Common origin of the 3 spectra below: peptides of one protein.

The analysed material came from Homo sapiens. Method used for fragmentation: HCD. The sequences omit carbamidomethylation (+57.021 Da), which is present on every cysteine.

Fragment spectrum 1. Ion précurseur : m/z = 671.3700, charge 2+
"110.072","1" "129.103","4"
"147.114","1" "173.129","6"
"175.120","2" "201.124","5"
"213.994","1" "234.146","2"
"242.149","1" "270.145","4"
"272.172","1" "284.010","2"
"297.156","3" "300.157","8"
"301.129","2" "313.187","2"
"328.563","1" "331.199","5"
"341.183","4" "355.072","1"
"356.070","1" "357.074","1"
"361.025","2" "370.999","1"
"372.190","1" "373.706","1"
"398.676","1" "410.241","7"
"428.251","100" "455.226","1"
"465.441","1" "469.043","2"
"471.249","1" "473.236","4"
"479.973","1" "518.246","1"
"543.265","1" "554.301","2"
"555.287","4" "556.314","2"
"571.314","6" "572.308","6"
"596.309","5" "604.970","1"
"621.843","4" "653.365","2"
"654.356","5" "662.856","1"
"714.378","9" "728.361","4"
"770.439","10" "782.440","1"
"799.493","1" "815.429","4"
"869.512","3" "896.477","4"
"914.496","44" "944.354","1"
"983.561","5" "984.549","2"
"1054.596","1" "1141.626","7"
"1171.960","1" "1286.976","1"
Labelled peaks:
147.114: y1+
234.146: y2+
331.199: y3+
428.251: y4+
770.439: y7+
869.512: y8+
983.561: y9+
1054.596: y10+
1141.626: y11+
571.314: y11++
621.843: y12++
201.124: b2+
473.236: b5+
572.308: b6+
914.496: b9+
129.103: y1-H2O+
313.187: y3-H2O+
410.241: y4-H2O+
270.145: b3-H2O+
341.183: b4-H2O+
455.226: b5-H2O+
554.301: b6-H2O+
555.287: b6-NH3+
653.365: b7-H2O+
654.356: b7-NH3+
782.440: b8-NH3+
896.477: b9-H2O+
173.129: a2+
662.856: precursor-NH3++
372.190: SANV internal
Interpretation: VTSANVVKDPPSK - 99%

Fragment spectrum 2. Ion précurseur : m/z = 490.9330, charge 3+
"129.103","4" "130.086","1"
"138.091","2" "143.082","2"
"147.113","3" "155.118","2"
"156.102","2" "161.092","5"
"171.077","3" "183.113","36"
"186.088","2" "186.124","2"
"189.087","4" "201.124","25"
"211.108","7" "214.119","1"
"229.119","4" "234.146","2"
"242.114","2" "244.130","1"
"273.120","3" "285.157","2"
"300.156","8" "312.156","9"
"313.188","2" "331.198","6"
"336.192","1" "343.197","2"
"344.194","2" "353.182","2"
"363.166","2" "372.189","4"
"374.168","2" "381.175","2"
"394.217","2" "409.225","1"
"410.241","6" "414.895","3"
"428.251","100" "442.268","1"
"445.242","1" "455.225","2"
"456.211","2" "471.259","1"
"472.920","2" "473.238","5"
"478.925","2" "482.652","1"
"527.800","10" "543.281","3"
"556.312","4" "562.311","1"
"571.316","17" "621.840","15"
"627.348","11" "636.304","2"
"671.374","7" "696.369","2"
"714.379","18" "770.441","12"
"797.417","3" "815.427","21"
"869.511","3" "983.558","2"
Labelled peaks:
147.113: y1+
234.146: y2+
331.198: y3+
428.251: y4+
543.281: y5+
671.374: y6+
336.192: y6++
770.441: y7+
869.511: y8+
983.558: y9+
527.800: y10++
571.316: y11++
621.840: y12++
414.895: y12+++
229.119: b2+
129.103: y1-H2O+
130.086: y1-NH3+
313.188: y3-H2O+
410.241: y4-H2O+
562.311: y11-H2O++
211.108: b2-H2O+
312.156: b3-H2O+
201.124: a2+
161.092: TS-CO internal
171.077: TS-H2O internal
186.088: AN internal
186.124: NV-CO internal
189.087: TS internal
214.119: NV internal
244.130: KD internal
273.120: SAN internal
285.157: ANV internal
343.197: VKD internal
372.189: SANV internal
374.168: TSAN internal
442.268: VVKD internal
Interpretation: EVTSANVVKDPPSK - 99%

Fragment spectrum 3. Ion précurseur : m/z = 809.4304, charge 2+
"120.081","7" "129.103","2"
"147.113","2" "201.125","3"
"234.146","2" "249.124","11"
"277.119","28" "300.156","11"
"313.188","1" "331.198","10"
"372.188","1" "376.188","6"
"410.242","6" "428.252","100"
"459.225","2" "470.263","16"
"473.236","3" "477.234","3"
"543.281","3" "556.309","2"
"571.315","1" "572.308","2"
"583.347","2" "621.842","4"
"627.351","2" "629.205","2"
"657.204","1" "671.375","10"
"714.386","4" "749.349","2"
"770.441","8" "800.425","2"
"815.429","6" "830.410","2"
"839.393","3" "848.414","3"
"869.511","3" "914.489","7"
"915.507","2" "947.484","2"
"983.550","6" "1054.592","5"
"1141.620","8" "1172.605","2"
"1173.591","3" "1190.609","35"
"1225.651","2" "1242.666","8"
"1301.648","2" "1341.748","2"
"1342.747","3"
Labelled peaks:
147.113: y1+
234.146: y2+
331.198: y3+
428.252: y4+
543.281: y5+
671.375: y6+
770.441: y7+
869.511: y8+
983.550: y9+
1054.592: y10+
1141.620: y11+
571.315: y11++
1242.666: y12+
621.842: y12++
1341.748: y13+
277.119: b2+
376.188: b3+
477.234: b4+
749.349: b7+
848.414: b8+
947.484: b9+
1190.609: b11+
129.103: y1-H2O+
313.188: y3-H2O+
410.242: y4-H2O+
1225.651: y12-NH3+
459.225: b4-H2O+
830.410: b8-H2O+
1172.605: b11-H2O+
1173.591: b11-NH3+
249.124: a2+
800.425: precursor-H2O++
201.125: VT internal
372.188: SANV internal
120.081: imm. F
1342.747: y13+ M+1
Interpretation: FEVTSANVVKDPPSK - 99%

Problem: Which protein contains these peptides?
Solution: Sorting nexin-21 (SNX21, Q969T3).

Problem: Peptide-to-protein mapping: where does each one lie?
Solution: FEVTSANVVKDPPSK (133-147), EVTSANVVKDPPSK (134-147), VTSANVVKDPPSK (135-147).

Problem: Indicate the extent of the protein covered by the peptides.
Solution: Of 373 residues, they cover 15 (4%).